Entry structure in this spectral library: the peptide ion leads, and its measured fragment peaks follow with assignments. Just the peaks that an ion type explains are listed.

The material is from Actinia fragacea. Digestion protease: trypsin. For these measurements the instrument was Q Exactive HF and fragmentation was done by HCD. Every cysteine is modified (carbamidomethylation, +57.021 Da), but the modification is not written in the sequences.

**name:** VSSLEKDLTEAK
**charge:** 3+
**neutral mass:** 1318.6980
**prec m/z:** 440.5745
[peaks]
102.056 (301)[immonium E]  129.103 (999)[y1-H2O]  130.087 (225)[y1-NH3]  147.113 (388)[y1]
159.113 (341)[a2]  187.108 (186)[b2]  201.124 (228)[y2-NH3]  218.150 (383)[y2]
329.182 (82)[y3-H2O]  448.240 (117)[y4]  523.790 (74)[y9^2]  561.323 (96)[y5]
567.306 (158)[y10^2]  610.821 (360)[y11^2]  676.351 (235)[y6]  804.445 (205)[y7]
933.487 (224)[y8]
Confidence: firm